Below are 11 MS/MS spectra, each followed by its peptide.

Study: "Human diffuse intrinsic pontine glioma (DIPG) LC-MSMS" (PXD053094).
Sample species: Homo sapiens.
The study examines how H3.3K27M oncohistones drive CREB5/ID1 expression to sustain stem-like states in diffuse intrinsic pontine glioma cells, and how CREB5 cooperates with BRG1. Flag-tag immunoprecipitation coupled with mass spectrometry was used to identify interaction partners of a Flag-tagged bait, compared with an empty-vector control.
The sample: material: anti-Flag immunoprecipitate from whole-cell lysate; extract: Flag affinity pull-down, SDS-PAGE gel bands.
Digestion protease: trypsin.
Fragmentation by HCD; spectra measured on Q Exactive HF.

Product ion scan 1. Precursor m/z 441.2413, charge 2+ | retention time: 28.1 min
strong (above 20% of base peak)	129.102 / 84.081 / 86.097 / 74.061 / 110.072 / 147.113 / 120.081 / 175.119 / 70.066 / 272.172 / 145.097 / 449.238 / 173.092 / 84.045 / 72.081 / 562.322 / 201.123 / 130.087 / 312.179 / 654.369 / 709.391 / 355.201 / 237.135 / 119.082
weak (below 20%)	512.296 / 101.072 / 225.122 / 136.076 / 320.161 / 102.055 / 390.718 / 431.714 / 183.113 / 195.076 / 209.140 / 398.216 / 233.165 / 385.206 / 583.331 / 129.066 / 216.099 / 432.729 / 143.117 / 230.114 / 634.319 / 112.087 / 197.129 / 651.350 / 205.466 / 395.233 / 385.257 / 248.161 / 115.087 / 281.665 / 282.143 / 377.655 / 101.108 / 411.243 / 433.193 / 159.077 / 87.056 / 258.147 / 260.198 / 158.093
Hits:
1. TAFIHHR: firm
Modified residues: none
Bond coverage: 6 of 6
Explained peaks:
86.097 imm(L/I)
74.061 a1
110.072 imm(H)
120.081 imm(F)
175.119 y1
145.097 a2
449.238 y3
173.092 b2
562.322 y4
312.179 y2
709.391 y5
355.201 y5++
320.161 b3
390.718 y6++
398.216 internal-FIH
432.729 p-NH3++
112.087 imm(R-NH3)
281.665 y4++
158.093 y1-NH3

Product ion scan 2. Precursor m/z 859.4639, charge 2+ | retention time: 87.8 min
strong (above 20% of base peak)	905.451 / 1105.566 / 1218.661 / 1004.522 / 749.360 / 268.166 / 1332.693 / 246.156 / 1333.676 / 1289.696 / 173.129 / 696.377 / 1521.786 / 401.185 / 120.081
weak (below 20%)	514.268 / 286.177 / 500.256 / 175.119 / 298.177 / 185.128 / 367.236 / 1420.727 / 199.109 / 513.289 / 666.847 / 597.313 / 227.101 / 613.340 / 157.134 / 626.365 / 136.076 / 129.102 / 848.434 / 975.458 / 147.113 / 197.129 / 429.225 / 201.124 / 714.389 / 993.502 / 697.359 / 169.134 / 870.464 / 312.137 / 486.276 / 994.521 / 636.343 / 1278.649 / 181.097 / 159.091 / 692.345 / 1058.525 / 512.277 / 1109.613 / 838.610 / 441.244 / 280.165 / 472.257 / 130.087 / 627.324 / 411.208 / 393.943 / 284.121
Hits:
1. VPTMALTVGVGTVMDAR: good
Modified residues: none
Bond coverage: 12 of 16
Explained peaks:
905.451 y9
1105.566 y11
1218.661 y12
1004.522 y10
749.360 y7
268.166 internal-ALT-H2O
246.156 y2
1289.696 y13
173.129 internal-TV-CO
696.377 b7-H2O
1521.786 y15
401.185 internal-PTMA
514.268 internal-PTMAL
286.177 internal-ALT
500.256 b5
175.119 y1
298.177 b3
185.128 internal-AL
1420.727 y14
199.109 internal-PT
613.340 b6
157.134 internal-AL-CO
848.434 y8
197.129 b2
429.225 b4
201.124 internal-TV
714.389 b7
169.134 a2
870.464 b9
636.343 y13-H2O++
181.097 internal-PT-H2O
692.345 y6
1109.613 b12-H2O
280.165 b3-H2O
472.257 a5
411.208 b4-H2O

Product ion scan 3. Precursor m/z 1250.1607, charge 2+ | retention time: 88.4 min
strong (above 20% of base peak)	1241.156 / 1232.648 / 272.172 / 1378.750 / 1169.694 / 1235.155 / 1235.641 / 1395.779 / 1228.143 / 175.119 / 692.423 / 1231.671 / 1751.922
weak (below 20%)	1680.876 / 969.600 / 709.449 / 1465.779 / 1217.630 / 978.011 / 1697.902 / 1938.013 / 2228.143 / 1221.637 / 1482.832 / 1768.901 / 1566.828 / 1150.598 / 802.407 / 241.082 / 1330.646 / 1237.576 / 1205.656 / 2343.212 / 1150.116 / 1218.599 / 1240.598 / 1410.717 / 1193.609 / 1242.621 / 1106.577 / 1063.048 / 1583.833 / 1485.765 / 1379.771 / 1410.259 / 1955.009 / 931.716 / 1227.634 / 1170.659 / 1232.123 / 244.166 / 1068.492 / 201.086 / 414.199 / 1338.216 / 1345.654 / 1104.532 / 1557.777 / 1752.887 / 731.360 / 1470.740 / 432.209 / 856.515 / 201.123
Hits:
1. LSSSGIWANTSPEAELFPALRPR: firm
Modified residues: none
Bond coverage: 17 of 22
Explained peaks:
1241.156 p-H2O++
272.172 y2
1378.750 y12-NH3
1169.694 y10
1395.779 y12
175.119 y1
692.423 y6-NH3
1751.922 y16-NH3
1680.876 y15-NH3
969.600 y8
709.449 y6
1465.779 y13-NH3
978.011 y17++
1697.902 y15
1938.013 y17-NH3
2228.143 b21
1482.832 y13
1566.828 y14-NH3
802.407 b8
1330.646 b13
1150.116 y21++
1193.609 y22++
1106.577 y20++
1063.048 y19++
1583.833 y14
1955.009 y17
201.086 internal-EA
414.199 b5-H2O
1104.532 b11
731.360 b7
432.209 b5
856.515 y7
201.123 b2

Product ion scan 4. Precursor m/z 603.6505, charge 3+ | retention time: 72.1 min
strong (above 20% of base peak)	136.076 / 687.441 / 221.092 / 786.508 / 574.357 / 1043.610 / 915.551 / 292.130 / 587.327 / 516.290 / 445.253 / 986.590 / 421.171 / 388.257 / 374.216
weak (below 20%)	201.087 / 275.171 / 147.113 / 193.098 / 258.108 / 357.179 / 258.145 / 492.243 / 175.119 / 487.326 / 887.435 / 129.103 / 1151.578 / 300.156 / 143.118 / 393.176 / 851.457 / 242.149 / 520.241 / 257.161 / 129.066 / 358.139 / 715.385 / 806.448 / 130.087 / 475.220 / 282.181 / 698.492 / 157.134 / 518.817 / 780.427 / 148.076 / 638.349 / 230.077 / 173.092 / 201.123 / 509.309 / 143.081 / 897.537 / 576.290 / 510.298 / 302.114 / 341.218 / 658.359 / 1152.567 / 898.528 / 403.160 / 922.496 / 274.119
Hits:
1. GLGPLAEAAAAGDGAAAAGAAR: firm
Modified residues: none
Bond coverage: 12 of 21
Explained peaks:
587.327 y7
516.290 y6
445.253 y5
374.216 y4
175.119 y1
887.435 y11
1151.578 b14
143.118 a2
851.457 b10
715.385 y9
780.427 b9
638.349 b7
509.309 b6
658.359 y8
922.496 b11

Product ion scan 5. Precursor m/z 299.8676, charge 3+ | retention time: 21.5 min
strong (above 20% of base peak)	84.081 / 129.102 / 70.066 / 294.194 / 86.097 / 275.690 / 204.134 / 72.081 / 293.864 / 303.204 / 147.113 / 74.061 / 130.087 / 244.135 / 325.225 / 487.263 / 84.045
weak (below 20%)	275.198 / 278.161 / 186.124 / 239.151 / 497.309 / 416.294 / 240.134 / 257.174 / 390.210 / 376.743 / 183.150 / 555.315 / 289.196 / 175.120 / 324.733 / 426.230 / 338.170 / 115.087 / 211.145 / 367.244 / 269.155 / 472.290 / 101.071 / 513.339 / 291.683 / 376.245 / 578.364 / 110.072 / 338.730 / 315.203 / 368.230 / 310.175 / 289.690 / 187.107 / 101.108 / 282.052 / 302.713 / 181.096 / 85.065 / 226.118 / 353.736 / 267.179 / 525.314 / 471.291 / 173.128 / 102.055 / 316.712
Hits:
1. QKKPLVGK: firm
Modified residues: none
Bond coverage: 4 of 7
Explained peaks:
84.081 imm(K-NH3)
129.102 y1-H2O
70.066 imm(P)
294.194 p-NH3+++
86.097 imm(L/I)
204.134 y2
72.081 imm(V)
293.864 p-H2O+++
303.204 y3
147.113 y1
74.061 y1++
130.087 y1-NH3
84.045 imm(Q-NH3)
186.124 y2-H2O
239.151 b2-H2O
240.134 b2-NH3
257.174 y5++
183.150 internal-PL-CO
289.196 b5-H2O++
211.145 internal-PL
367.244 b3-H2O
101.071 a1
513.339 y5
376.245 b7++
578.364 b5-NH3
338.730 b6-H2O++
368.230 b3-NH3
289.690 b5-NH3++
187.107 y2-NH3
101.108 imm(K)

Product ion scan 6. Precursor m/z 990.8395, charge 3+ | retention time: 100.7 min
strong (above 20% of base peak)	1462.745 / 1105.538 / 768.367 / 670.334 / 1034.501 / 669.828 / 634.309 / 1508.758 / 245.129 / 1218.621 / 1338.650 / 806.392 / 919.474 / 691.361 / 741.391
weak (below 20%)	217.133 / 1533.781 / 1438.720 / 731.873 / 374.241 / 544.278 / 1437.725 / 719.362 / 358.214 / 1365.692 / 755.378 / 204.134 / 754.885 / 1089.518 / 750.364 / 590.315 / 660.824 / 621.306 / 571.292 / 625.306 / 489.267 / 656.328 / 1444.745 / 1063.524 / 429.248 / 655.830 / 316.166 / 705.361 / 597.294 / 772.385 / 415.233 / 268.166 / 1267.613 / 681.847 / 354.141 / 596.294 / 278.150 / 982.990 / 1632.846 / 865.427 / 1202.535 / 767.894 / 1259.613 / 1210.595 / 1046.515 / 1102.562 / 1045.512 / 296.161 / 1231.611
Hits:
1. ESHPGLFPPTFGAVAPFLADLDTTDGLGK: firm
Modified residues: none
Bond coverage: 21 of 28
Explained peaks:
1462.745 y14
1105.538 y11
768.367 b7
670.334 b13++ iso1
1034.501 y10
669.828 b13++
634.309 b12++
1508.758 b15
245.129 internal-FP
1218.621 y12
1338.650 b13
806.392 y8
919.474 y9
691.361 y7
217.133 internal-FP-CO
1533.781 y15
1438.720 b14 iso1
731.873 y14++
374.241 y4
544.278 internal-PFLAD
1437.725 b14
719.362 b14++
358.214 internal-LFP
1365.692 y13
204.134 y2
754.885 b15++
750.364 b7-H2O
590.315 y6
660.824 b13-H2O++
621.306 b6
571.292 internal-PPTFGA
625.306 b12-H2O++
489.267 y5
1444.745 y14-H2O
1063.524 b10
429.248 internal-APFL
316.166 internal-APF
415.233 internal-PGLF
268.166 internal-PGL
1267.613 b12
354.141 b3
278.150 internal-PPT-H2O
1632.846 y16
865.427 b8
1210.595 b11
1046.515 b10-H2O iso1
1045.512 b10-H2O
296.161 internal-PPT

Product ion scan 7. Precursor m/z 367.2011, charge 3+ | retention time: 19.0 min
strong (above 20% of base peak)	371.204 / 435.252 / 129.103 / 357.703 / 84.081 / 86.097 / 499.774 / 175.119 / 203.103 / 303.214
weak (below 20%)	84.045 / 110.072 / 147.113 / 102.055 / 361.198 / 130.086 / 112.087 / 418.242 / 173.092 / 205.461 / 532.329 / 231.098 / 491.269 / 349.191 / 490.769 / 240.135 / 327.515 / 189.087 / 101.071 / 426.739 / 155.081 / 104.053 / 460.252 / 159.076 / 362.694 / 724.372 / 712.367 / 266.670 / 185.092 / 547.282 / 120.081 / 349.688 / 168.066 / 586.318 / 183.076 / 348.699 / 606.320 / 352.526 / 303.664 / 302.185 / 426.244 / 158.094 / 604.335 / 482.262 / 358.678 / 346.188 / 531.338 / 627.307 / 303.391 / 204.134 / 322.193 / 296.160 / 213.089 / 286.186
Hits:
1. TEKPERPSR: firm
Modified residues: none
Bond coverage: 3 of 8
Explained peaks:
435.252 y7++
84.081 imm(K-NH3)
499.774 y8++
175.119 y1
203.103 a2
84.045 imm(E-H2O)
102.055 imm(E)
361.198 p-H2O+++
112.087 imm(R-NH3)
231.098 b2
491.269 y8-H2O++ iso1
490.769 y8-H2O++
426.739 y7-NH3++
362.694 y6-NH3++
426.244 y7-H2O++
158.094 y1-NH3
213.089 b2-H2O

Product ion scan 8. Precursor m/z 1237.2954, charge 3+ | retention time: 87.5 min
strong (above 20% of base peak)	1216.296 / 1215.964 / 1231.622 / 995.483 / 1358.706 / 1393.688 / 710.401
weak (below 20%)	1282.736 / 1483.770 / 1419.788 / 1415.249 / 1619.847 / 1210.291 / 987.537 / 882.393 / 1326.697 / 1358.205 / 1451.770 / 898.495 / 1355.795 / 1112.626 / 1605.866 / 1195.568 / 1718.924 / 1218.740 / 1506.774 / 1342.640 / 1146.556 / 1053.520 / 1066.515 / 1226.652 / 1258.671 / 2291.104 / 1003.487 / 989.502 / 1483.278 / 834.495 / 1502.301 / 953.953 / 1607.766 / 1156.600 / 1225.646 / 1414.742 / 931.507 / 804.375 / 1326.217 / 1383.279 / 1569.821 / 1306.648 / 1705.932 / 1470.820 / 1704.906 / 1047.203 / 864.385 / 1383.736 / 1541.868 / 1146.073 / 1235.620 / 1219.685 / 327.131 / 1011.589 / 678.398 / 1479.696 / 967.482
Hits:
1. NETLDATHLAEFHQIEGVVADHGLTLGHLM[+15.9949]GVLR: good
Modified residues: oxidation on M30
Bond coverage: 16 of 33
Explained peaks:
1216.296 p-CH4SO+++ iso1
1215.964 p-CH4SO+++
1231.622 p-NH3+++
995.483 b9
1358.706 y25++ iso1
710.401 y13++
1282.736 y12
1483.770 y27++ iso1
1419.788 y13
1415.249 y26++ iso1
882.393 b8
1358.205 y25++
898.495 y8
1355.795 y13-CH4SO
1112.626 y10
1605.866 y15
1195.568 b11
1218.740 y12-CH4SO
1342.640 b12
1066.515 b10
2291.104 b21
1003.487 b18++
1483.278 y27++
834.495 y8-CH4SO
953.953 b17++
1607.766 b14
1414.742 y26++
804.375 b14++
1326.217 y25-CH4SO++
1470.820 y14-CH4SO
1704.906 y16
864.385 b8-H2O
1541.868 y15-CH4SO
1146.073 b21++
327.131 b3-H2O
1011.589 y9
678.398 y13-CH4SO++
1479.696 b13
967.482 a9

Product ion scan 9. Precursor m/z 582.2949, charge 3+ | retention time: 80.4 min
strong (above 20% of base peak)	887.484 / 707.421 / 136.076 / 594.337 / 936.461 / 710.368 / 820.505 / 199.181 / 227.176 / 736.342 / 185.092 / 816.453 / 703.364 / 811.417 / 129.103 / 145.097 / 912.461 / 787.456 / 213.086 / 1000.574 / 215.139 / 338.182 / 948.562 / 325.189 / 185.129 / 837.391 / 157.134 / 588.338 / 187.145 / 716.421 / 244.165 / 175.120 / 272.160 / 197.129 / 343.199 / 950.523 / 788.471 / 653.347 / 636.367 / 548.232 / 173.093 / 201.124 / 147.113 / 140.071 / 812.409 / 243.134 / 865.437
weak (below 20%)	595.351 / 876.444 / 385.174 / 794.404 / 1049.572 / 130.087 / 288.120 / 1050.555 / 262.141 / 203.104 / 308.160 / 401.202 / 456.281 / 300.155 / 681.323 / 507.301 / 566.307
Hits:
1. TAPTGEYLTTGSFMIR: good
Modified residues: none
Bond coverage: 6 of 15
Explained peaks:
136.076 imm(Y)
710.368 y6
811.417 y7
145.097 a2
912.461 y8
175.120 y1
653.347 y5
173.093 b2

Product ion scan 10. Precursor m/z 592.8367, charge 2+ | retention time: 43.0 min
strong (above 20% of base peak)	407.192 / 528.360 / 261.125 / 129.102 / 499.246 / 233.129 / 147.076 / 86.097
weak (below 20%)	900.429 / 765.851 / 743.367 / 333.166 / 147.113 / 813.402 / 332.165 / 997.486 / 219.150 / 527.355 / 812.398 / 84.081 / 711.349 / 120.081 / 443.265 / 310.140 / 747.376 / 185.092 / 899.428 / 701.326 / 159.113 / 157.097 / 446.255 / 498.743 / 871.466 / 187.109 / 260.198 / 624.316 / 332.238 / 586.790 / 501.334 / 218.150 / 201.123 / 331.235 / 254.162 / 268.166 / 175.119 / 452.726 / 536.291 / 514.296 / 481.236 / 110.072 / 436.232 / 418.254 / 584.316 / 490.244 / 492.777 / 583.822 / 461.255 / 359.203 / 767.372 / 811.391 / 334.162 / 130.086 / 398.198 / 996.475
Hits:
1. LSLKNDAPQAK: good
Modified residues: none
Bond coverage: 8 of 10
Explained peaks:
129.102 y1-H2O
86.097 imm(L/I)
743.367 y7
147.113 y1
84.081 imm(K-NH3)
443.265 y4
871.466 y8
218.150 y2
201.123 b2
536.291 y10++
514.296 y5
436.232 y8++
584.316 p-NH3++
492.777 y9++
583.822 p-H2O++
130.086 y1-NH3

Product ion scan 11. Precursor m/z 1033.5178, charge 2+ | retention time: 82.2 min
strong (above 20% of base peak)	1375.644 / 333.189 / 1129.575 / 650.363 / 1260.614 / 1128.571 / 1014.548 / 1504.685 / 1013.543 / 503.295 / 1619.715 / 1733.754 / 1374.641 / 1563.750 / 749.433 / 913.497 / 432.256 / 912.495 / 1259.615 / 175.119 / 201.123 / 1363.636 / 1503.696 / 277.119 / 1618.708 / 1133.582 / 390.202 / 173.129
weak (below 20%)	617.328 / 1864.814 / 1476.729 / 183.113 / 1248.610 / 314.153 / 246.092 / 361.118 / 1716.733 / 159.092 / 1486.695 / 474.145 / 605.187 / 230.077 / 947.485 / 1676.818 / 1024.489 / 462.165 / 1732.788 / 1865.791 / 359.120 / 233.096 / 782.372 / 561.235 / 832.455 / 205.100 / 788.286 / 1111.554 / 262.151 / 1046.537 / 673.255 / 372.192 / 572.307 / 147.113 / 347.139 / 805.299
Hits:
1. EFLLSLDDSVDETEAVKR: firm
Modified residues: none
Bond coverage: 11 of 17
Explained peaks:
503.295 b4
1563.750 y14
175.119 y1
1363.636 b12
277.119 b2
1133.582 y10
390.202 b3
1476.729 y13
1248.610 y11
947.485 y8
1676.818 y15
782.372 y14++
832.455 y7
1046.537 y9
372.192 b3-H2O
572.307 b5-H2O